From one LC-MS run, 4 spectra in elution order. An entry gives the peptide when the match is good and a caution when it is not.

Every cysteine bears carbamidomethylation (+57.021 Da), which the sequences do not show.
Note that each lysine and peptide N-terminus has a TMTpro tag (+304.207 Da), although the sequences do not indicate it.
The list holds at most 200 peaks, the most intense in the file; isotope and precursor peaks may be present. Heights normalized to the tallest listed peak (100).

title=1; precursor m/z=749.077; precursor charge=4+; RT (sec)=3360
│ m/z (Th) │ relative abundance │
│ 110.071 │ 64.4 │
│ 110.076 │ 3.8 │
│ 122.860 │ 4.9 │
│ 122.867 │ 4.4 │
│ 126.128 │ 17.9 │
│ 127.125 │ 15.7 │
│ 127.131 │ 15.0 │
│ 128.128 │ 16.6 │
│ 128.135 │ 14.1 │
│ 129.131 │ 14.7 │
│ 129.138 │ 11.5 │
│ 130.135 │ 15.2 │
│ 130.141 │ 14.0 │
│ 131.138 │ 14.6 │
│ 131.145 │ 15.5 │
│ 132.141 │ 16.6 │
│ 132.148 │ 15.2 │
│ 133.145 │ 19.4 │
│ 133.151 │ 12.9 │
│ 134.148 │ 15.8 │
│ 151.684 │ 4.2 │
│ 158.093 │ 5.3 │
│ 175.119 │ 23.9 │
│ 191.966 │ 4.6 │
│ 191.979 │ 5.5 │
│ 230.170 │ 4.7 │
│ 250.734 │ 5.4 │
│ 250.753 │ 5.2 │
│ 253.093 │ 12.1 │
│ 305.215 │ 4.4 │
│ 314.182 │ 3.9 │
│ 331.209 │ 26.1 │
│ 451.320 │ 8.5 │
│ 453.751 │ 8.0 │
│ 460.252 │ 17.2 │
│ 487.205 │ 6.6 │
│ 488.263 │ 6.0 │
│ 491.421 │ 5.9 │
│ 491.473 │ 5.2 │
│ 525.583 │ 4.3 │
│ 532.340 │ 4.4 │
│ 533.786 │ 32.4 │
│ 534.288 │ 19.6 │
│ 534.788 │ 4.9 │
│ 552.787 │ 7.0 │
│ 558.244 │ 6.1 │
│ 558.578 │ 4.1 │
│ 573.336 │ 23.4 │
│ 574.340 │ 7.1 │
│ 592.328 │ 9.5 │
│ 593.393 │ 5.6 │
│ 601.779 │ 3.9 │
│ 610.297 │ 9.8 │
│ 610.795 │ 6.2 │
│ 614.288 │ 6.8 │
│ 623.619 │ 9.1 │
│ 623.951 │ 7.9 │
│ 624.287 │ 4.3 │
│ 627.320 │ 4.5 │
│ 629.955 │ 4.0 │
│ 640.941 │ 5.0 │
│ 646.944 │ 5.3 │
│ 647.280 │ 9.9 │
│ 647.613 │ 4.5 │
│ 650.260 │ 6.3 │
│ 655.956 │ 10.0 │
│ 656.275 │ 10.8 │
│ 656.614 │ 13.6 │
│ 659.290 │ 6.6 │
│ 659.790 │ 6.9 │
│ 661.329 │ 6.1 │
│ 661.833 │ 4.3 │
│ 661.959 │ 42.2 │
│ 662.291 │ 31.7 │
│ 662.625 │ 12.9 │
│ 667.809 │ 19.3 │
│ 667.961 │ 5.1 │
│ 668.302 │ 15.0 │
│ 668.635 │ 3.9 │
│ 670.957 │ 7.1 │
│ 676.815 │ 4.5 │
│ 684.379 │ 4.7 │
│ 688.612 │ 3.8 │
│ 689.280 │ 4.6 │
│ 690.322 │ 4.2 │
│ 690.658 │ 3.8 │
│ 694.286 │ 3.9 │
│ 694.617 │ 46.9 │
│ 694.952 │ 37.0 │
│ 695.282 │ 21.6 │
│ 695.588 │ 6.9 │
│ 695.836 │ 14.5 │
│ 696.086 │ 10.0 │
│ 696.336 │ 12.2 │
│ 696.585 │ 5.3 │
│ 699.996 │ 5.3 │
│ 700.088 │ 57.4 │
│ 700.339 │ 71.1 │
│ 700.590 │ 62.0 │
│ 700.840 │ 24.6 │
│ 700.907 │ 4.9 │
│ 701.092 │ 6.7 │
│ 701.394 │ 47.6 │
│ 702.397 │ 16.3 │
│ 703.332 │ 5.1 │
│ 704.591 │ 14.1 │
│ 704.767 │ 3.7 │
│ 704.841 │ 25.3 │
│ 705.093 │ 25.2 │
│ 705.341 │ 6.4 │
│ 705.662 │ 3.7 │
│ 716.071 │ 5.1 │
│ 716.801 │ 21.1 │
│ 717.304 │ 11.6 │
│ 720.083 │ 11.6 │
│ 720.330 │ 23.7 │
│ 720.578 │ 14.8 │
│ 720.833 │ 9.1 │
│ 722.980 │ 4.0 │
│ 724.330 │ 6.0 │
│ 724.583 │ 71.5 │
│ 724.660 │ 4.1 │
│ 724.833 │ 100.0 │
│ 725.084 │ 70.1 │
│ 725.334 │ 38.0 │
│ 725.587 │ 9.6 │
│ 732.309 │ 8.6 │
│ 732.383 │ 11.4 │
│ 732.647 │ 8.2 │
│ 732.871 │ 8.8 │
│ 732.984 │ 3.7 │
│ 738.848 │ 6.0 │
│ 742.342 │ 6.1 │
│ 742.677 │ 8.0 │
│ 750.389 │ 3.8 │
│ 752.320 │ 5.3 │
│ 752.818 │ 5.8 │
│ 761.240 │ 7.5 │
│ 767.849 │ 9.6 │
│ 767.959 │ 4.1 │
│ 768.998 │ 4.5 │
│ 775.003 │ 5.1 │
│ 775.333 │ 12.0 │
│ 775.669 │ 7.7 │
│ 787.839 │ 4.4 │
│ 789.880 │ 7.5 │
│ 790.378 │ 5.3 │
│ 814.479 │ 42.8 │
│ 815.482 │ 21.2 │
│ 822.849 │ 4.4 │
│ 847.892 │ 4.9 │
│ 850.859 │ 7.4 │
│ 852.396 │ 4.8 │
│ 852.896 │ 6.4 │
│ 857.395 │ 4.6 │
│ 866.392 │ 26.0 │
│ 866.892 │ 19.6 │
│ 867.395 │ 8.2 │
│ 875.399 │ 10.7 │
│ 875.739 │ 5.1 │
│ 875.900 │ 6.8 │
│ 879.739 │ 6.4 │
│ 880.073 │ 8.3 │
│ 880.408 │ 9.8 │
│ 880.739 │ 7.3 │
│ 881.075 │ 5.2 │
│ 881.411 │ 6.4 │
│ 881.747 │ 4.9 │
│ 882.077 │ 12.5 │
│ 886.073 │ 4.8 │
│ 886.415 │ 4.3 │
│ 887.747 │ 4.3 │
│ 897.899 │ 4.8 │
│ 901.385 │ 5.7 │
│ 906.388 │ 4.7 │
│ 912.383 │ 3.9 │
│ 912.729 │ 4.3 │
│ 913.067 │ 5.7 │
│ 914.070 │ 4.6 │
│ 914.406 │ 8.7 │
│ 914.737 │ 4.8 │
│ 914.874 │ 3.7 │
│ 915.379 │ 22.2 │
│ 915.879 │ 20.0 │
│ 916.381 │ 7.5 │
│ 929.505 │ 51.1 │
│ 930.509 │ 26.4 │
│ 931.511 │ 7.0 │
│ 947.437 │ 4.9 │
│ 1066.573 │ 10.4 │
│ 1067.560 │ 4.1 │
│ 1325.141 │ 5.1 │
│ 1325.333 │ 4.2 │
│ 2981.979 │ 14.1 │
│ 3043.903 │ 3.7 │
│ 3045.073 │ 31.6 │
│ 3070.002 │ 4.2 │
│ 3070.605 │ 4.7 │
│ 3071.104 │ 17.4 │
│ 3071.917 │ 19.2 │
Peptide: TGESARS(ph)EDDAAS(ph)GEHDIQIEGVR, 0.85; alternatively TGES(ph)ARSEDDAAS(ph)GEHDIQIEGVR, 0.10
Same sequence; the site is what is uncertain.
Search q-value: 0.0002 | Taxon: Mus musculus
Ions assigned under the best match:
ion	m/z
imm. H	110.071
reporter ion	126.128
reporter ion	127.125
reporter ion	127.131
reporter ion	128.128
reporter ion	128.135
reporter ion	129.131
reporter ion	129.138
reporter ion	130.135
reporter ion	130.141
reporter ion	131.138
reporter ion	131.145
reporter ion	132.141
reporter ion	132.148
reporter ion	133.145
reporter ion	133.151
reporter ion	134.148
y1-NH3	158.093
y1	175.119
whole tag	305.215
y3-NH3	314.182
y3	331.209
b6 2+	453.751
y4	460.252
b7-H3PO4 2+	488.263
y9 2+	533.786
y9 2+ isotope	534.288
y9 2+ 2nd isotope	534.788
b8-H3PO4 2+	552.787
y5	573.336
y5 isotope	574.340
b3	592.328
b8 2+	601.779
b9-H3PO4 2+	610.297
b9-H3PO4 2+ isotope	610.795
y17 3+	640.941
b9 2+	659.290
b9 2+ isotope	659.790
y12-H3PO4 2+	661.329
y12-H3PO4 2+ isotope	661.833
b10-H3PO4 2+	667.809
y6	701.394
y6 isotope	702.397
b11-H3PO4 2+	703.332
b10 2+	716.801
b10 2+ isotope	717.304
prec-H3PO4 4+	724.583
prec-H3PO4 4+ isotope	724.833
prec-H3PO4 4+ 2nd isotope	725.084
prec-H3PO4 4+ 3rd isotope	725.334
b5-H2O	732.383
b12-H3PO4 2+	738.848
b11 2+	752.320
b11 2+ isotope	752.818
b12 2+	787.839
y15-H3PO4 2+	789.880
y15-H3PO4 2+ isotope	790.378
y7	814.479
y7 isotope	815.482
b14-H3PO4 2+	850.859
b15-H3PO4 2+	915.379
b15-H3PO4 2+ isotope	915.879
b15-H3PO4 2+ 2nd isotope	916.381
y8	929.505
y8 isotope	930.509
y8 2nd isotope	931.511
y9	1066.573

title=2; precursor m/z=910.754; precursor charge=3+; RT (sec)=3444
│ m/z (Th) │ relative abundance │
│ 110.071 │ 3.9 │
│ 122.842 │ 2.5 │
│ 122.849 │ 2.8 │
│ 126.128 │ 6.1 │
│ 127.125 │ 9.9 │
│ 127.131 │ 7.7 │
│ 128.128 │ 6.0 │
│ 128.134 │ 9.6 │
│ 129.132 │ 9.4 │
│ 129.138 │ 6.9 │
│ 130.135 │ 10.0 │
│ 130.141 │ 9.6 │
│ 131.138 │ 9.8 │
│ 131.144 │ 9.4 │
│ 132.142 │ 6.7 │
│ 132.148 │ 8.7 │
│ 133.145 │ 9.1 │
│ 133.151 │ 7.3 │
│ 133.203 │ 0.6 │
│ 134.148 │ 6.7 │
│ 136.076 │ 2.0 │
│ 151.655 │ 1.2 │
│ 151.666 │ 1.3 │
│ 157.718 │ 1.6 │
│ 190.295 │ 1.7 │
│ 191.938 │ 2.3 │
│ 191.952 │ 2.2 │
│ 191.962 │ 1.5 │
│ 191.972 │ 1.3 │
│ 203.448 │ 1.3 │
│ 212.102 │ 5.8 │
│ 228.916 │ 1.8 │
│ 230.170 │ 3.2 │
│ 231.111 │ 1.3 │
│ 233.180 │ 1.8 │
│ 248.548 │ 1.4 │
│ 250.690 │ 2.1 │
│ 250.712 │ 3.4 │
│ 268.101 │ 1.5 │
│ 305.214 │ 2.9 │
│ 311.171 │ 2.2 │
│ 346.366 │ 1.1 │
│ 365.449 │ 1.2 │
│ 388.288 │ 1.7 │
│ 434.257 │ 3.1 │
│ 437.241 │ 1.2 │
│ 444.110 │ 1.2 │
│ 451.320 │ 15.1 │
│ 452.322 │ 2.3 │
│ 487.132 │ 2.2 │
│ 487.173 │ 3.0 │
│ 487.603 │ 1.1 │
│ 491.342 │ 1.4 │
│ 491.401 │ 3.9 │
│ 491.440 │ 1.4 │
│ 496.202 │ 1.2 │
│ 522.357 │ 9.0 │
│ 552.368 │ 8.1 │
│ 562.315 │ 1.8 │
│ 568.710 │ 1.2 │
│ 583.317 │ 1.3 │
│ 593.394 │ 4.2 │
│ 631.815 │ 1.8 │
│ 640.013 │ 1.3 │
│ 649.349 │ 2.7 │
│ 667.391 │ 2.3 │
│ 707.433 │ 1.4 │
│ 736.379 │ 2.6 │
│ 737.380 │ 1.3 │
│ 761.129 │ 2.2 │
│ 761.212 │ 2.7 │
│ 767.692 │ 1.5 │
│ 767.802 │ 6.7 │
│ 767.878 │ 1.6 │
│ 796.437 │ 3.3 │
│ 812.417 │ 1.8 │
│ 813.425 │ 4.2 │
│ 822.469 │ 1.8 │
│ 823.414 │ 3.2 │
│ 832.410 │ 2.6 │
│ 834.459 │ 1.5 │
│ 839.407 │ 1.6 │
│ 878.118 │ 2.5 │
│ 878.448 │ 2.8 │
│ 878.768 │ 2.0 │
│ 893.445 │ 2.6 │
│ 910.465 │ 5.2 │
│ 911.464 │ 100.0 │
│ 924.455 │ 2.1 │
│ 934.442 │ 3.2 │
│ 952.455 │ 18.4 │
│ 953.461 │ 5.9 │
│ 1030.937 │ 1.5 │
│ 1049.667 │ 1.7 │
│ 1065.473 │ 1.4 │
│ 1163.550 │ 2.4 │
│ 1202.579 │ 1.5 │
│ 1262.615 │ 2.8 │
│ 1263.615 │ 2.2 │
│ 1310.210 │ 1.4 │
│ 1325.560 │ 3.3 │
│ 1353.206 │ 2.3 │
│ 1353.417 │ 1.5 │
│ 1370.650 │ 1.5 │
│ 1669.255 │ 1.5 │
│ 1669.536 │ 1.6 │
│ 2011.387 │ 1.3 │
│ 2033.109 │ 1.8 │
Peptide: EGASSSEPNVSDYNS(ph)DNAAK, 0.85; alternatively EGASSSEPNVS(ph)DYNSDNAAK, 0.10
Same sequence; the site is what is uncertain.
Taxon: Mus musculus
Ions assigned under the best match:
ion	m/z
reporter ion	126.128
reporter ion	127.125
reporter ion	127.131
reporter ion	128.128
reporter ion	128.134
reporter ion	129.132
reporter ion	129.138
reporter ion	130.135
reporter ion	130.141
reporter ion	131.138
reporter ion	131.144
reporter ion	132.142
reporter ion	132.148
reporter ion	133.145
reporter ion	133.151
reporter ion	134.148
imm. Y	136.076
whole tag	305.214
internal PNV	311.171
b1	434.257
y1	451.320
y1 isotope	452.322
y2	522.357
b3	562.315
y3	593.394
b4	649.349
y4	707.433
b5	736.379
b5 isotope	737.380
y5	822.469
b6	823.414
a7	924.455
b7-H2O	934.442
b7	952.455
b7 isotope	953.461
b9	1163.550
b10	1262.615
b10 isotope	1263.615
y10-H3PO4	1370.650

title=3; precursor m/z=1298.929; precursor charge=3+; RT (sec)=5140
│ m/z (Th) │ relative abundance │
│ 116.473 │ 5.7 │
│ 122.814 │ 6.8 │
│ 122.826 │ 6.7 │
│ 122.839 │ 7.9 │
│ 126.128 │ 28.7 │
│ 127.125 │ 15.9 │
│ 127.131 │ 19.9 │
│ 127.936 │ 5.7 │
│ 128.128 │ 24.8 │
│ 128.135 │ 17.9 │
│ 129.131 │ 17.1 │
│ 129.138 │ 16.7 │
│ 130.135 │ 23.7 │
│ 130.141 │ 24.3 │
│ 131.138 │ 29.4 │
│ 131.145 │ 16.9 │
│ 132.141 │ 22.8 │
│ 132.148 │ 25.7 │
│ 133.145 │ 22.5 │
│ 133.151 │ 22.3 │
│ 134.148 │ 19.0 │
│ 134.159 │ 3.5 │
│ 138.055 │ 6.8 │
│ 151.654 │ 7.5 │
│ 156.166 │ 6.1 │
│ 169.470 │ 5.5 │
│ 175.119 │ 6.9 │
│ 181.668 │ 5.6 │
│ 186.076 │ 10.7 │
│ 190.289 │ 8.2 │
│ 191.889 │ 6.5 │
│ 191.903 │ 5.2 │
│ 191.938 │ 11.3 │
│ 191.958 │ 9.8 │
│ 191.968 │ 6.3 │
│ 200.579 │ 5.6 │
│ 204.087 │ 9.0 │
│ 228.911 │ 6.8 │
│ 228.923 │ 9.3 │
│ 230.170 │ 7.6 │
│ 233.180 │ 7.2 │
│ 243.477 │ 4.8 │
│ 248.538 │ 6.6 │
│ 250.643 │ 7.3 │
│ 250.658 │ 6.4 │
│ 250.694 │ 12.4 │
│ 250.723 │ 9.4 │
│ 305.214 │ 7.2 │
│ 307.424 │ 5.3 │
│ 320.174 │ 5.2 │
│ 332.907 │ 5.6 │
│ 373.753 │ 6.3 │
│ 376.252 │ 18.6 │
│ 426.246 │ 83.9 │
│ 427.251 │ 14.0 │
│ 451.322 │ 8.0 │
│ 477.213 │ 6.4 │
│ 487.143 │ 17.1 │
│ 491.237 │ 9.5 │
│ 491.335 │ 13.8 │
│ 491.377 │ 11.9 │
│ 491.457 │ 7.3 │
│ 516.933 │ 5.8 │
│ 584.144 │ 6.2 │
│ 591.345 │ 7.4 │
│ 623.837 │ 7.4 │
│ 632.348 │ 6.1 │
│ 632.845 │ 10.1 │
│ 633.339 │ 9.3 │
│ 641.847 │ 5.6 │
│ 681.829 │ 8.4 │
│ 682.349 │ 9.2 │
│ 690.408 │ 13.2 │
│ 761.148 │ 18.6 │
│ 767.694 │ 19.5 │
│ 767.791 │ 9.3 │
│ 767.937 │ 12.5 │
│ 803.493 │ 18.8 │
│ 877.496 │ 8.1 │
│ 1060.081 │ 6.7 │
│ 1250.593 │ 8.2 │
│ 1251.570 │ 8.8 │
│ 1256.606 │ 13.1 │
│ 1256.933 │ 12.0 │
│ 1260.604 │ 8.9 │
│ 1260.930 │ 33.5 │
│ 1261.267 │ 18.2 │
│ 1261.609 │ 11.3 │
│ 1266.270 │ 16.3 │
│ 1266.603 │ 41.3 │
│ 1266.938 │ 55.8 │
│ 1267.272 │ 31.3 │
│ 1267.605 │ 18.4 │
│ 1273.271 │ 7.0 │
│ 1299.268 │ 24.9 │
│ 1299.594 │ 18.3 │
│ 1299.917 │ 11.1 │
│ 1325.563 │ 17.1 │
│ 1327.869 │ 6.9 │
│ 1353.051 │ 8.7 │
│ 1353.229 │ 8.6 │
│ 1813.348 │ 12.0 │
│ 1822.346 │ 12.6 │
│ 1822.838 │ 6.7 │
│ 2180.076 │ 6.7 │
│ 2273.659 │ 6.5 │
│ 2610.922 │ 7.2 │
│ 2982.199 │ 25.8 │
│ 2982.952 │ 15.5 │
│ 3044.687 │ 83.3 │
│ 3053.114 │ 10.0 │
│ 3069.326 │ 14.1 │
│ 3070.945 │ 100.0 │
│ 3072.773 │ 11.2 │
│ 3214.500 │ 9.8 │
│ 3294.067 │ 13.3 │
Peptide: AQSVLYQSDLDESESCTAEDGATSRPLSS(ph)PPGR, 0.45
Ions assigned:
ion	m/z
reporter ion	126.128
reporter ion	127.125
reporter ion	127.131
reporter ion	128.128
reporter ion	128.135
reporter ion	129.131
reporter ion	129.138
reporter ion	130.135
reporter ion	130.141
reporter ion	131.138
reporter ion	131.145
reporter ion	132.141
reporter ion	132.148
reporter ion	133.145
reporter ion	133.151
reporter ion	134.148
reporter ion	134.159
y1	175.119
whole tag	305.214
b1	376.252
y4	426.246
y4 isotope	427.251
b3	591.345
y13-H3PO4 2+	632.845
y13 2+	681.829
b4	690.408
b5	803.493
prec-H3PO4 3+	1266.270
prec-H3PO4 3+ isotope	1266.603
prec-H3PO4 3+ 2nd isotope	1266.938
prec-H3PO4 3+ 3rd isotope	1267.272

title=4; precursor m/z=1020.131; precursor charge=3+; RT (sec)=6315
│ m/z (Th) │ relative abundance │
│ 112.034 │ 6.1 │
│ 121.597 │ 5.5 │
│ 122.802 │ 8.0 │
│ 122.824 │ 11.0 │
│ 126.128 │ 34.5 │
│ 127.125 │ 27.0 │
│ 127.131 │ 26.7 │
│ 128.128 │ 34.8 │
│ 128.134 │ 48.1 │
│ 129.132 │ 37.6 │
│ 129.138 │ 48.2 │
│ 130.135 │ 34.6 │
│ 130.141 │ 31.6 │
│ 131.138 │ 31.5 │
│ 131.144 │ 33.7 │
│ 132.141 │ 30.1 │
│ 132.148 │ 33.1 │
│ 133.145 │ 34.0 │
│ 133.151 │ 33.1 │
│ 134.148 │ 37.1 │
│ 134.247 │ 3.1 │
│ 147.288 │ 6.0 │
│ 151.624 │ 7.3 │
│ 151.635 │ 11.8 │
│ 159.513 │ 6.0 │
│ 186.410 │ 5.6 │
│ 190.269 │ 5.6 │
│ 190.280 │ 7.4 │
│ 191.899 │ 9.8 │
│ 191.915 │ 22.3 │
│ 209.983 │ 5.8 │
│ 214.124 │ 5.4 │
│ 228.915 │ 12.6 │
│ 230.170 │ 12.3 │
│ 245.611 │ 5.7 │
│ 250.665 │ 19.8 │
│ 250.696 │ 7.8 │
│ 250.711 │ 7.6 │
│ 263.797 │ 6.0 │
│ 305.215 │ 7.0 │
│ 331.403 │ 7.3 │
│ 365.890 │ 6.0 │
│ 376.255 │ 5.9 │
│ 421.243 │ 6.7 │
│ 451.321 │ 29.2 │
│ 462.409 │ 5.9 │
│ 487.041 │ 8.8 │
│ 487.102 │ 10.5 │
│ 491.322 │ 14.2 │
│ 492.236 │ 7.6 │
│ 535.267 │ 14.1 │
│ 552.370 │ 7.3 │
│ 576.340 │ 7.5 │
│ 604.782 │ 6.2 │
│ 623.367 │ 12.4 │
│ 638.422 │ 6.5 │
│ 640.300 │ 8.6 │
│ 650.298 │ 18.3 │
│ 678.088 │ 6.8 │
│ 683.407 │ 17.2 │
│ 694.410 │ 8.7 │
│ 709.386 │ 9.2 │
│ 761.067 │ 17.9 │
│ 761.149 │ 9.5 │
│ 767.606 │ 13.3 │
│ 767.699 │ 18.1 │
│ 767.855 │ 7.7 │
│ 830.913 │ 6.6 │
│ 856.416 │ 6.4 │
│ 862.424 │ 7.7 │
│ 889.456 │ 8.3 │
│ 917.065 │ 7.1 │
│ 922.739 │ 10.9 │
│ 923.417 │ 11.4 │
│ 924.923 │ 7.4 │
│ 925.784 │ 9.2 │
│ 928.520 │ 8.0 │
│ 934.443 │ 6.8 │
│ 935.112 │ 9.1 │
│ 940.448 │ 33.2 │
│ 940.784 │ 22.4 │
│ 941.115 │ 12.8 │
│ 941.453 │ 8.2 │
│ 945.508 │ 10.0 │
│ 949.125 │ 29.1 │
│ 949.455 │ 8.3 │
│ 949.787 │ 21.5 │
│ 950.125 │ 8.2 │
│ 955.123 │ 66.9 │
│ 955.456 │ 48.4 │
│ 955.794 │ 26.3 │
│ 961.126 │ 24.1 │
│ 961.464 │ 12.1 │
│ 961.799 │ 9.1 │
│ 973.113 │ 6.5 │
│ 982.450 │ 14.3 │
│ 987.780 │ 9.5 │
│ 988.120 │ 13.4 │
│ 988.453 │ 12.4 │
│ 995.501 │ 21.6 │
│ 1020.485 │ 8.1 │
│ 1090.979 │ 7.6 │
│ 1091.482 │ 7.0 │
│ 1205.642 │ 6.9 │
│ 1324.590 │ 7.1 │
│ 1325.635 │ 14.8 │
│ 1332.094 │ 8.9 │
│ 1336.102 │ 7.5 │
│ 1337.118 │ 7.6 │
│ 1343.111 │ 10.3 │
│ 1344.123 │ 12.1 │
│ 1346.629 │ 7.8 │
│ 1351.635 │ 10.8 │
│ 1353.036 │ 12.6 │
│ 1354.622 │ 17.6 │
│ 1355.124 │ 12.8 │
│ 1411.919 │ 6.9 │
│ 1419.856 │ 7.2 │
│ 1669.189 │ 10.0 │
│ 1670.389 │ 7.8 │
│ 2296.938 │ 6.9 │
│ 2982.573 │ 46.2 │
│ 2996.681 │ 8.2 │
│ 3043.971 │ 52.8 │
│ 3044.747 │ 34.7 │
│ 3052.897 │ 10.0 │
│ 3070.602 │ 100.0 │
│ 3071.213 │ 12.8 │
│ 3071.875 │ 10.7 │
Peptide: RDS(ph)LTS(ph)PEDELGAEVGDEAGDK, 0.45; alternatively RDSLT(ph)S(ph)PEDELGAEVGDEAGDK, 0.45
Same sequence; the site is what is uncertain.
Taxon: Mus musculus
Ions assigned under the best match:
ion	m/z
reporter ion	126.128
reporter ion	127.125
reporter ion	127.131
reporter ion	128.128
reporter ion	128.134
reporter ion	129.132
reporter ion	129.138
reporter ion	130.135
reporter ion	130.141
reporter ion	131.138
reporter ion	131.144
reporter ion	132.141
reporter ion	132.148
reporter ion	133.145
reporter ion	133.151
reporter ion	134.148
whole tag	305.215
y1	451.321
b2	576.340
y3	623.367
y4	694.410
b4	856.416
b5-NH3	940.448
b5-NH3 isotope	941.453
y7	995.501

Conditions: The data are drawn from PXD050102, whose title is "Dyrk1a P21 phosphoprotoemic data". In terms of species, the sample is from Mus musculus. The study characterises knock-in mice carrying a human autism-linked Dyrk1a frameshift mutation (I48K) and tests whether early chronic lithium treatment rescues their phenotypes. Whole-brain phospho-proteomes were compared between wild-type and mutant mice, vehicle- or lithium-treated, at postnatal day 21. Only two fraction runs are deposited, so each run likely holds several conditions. Recorded for this sample: material: whole brain; time: postnatal day 21; extract: phosphopeptide immunoaffinity enrichment. Proteins were cut into peptides with trypsin. Run on Orbitrap Fusion, fragmented with HCD.